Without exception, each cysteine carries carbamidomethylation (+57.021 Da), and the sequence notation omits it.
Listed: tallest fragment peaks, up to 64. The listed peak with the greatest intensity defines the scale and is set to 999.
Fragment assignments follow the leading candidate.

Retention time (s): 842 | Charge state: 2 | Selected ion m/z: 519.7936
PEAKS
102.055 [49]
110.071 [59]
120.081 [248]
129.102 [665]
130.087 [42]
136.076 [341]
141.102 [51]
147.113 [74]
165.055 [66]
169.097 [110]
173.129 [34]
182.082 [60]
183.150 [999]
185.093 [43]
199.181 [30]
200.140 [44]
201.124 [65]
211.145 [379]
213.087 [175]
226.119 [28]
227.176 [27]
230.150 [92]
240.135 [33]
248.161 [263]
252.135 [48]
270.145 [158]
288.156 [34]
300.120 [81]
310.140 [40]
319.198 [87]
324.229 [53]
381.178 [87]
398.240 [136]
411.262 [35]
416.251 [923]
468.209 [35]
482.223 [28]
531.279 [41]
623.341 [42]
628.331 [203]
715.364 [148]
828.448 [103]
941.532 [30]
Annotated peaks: 147.113 [y1 +K] | 248.161 [y2 +T] | 319.198 [y3 +A] | 416.251 [y4 +P] | 531.279 [y5 +D] | 628.331 [y6 +P] | 715.364 [y7 +S] | 828.448 [y8 +L] | 941.532 [y9 +I] | 211.145 [b2 +PI] | 324.229 [b3 +L] | 411.262 [b4 +S] | 623.341 [b6 +PD] | 129.102 [y1-H2O] | 130.087 [y1-NH3] | 230.150 [y2-H2O] | 398.240 [y4-H2O] | 183.150 [a2] | 141.102 [PA-CO internal] | 169.097 [PA internal] | 173.129 [LS-CO internal] | 185.093 [SP internal] | 199.181 [IL-CO internal] | 201.124 [LS internal] | 213.087 [PD internal] | 227.176 [IL internal] | 252.135 [PAT-H2O internal] | 270.145 [PAT internal] | 300.120 [SPD internal] | 310.140 [PDP internal] | 381.178 [PDPA internal] | 482.223 [PDPAT internal]
Possible sequences:
1. PILSPDPATK 99%
Elemental formula: C47H79N11O15
Calculated mass: 1037.5757 Da
Precursor mass error: -2.9 ppm
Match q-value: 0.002

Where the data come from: The sample was obtained from Medicago x varia. Enzyme field: none; sample not digested.